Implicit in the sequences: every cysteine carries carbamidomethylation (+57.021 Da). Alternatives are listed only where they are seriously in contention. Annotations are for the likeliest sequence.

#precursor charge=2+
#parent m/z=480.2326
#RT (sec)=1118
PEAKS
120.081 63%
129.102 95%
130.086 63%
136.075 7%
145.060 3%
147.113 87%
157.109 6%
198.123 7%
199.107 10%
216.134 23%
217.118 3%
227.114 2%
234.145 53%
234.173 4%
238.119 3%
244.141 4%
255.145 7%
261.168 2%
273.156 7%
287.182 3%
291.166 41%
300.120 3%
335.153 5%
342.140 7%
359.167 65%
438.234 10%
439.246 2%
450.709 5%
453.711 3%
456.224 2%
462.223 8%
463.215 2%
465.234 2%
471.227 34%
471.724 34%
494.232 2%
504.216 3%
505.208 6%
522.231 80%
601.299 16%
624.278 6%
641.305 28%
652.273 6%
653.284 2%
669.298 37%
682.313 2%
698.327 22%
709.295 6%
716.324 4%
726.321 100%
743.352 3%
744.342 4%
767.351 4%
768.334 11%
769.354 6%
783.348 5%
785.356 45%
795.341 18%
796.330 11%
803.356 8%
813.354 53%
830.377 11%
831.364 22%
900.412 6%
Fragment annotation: 147.113: y(1), 234.145: y(2), 291.166: y(3), 438.234: y(4), 601.299: y(5), 716.324: y(6), 803.356: y(7), 244.141: b(2), 359.167: b(3), 522.231: b(4), 669.298: b(5), 335.153: b(5)^2, 726.321: b(6), 813.354: b(7), 129.102: y(1)-H2O, 130.086: y(1)-NH3, 216.134: y(2)-H2O, 217.118: y(2)-NH3, 273.156: y(3)-H2O, 227.114: b(2)-NH3, 342.140: b(3)-NH3, 504.216: b(4)-H2O, 505.208: b(4)-NH3, 652.273: b(5)-NH3, 709.295: b(6)-NH3, 795.341: b(7)-H2O, 796.330: b(7)-NH3, 494.232: a(4), 641.305: a(5), 698.327: a(6), 785.356: a(7), 471.227: precursor-H2O^2, 471.724: precursor-NH3^2, 145.060: int GS, 120.081: Imm-F, 136.075: Imm-Y
Peptide call: RSDYFGSK
Estimated probability: 0.99
Mods: none; Chemical formula: C42H62N12O14; Theoretical neutral mass: 958.4508 Da; Mass error: -0.2 ppm; Backbone bonds with an ion: 7 of 7; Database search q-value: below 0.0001; Measured neutral mass: 958.451 Da; Order not fixed by the main ion series: none

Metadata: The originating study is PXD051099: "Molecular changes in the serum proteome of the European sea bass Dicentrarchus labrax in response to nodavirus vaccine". Biological source: Dicentrarchus labrax. Sample details: material: blood serum. Protease used: trypsin. Which instrument? Orbitrap Exploris 480.